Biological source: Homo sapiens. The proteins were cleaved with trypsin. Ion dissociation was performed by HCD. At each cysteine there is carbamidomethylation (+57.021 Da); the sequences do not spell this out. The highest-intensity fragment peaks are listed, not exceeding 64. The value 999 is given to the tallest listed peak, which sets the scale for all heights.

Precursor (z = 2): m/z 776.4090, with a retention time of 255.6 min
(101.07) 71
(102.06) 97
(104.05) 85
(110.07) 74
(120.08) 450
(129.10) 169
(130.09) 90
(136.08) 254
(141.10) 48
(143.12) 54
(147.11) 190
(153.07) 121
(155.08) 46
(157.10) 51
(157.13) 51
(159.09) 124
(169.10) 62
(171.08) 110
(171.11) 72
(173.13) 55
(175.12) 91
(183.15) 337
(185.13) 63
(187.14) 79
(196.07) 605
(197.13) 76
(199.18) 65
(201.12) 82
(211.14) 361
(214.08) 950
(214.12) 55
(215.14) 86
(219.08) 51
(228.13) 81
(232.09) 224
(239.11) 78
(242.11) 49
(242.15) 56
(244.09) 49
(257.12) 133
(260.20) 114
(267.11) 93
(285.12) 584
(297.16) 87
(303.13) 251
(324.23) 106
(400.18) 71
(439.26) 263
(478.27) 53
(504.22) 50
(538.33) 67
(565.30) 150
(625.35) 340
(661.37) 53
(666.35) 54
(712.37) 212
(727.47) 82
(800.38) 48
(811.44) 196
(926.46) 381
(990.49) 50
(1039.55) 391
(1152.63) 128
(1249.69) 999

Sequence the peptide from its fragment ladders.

For precursor m/z 776.4090 and charge 2+: neutral mass 1550.803 Da.

y series from the C-terminal end, starting value H2O + H+ (19.018):
y1 147.11: +128.09 = K
y2 260.20: +113.09 = L/I
y4 478.27: +218.07 = a mass that would fit A + M(+15.99), or M + S
y5 565.30: +87.03 = S
y6 712.37: +147.07 = F
y7 811.44: +99.07 = V
y8 926.46: +115.02 = D
y9 1039.55: +113.09 = L/I
y10 1152.63: +113.08 = L/I
y11 1249.69: +97.06 = P
End of the y ladder to MH+: 302.12 = a gap, left open

b series read N-terminus first; origin at a proton (1.007):
b2 232.09: +231.08 = a mass that would fit A + C(+57.02)
b3 303.13: +71.04 = A
b4 400.18: +97.05 = P

Putting the steps together: <gap 231.08>APLLDVFS<gap 218.07>LK. This is not a full sequence. Read L as L or I.

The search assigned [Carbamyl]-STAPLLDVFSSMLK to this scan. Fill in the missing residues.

- [Carbamyl]-ST: calculated 231.086, observed 231.08
- SM: calculated 218.073, observed 218.07
Its calculated mass is 1550.801 Da, and the precursor gives 1550.803.

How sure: 99%
Annotation:
* 104.05 = imm. M
* 120.08 = imm. F
* 129.10 = y1-H2O
* 130.09 = y1-NH3
* 141.10 = internal-AP-CO
* 147.11 = y1
* 169.10 = internal-AP
* 183.15 = internal-PL-CO
* 211.14 = internal-PL
* 214.08 = b2-H2O
* 219.08 = internal-SM
* 232.09 = b2
* 260.20 = y2
* 285.12 = b3-H2O
* 303.13 = b3
* 324.23 = internal-PLL
* 400.18 = b4
* 439.26 = internal-PLLD
* 478.27 = y4
* 538.33 = internal-PLLDV
* 565.30 = y5
* 625.35 = y11++
* 712.37 = y6
* 811.44 = y7
* 926.46 = y8
* 1039.55 = y9
* 1152.63 = y10
* 1249.69 = y11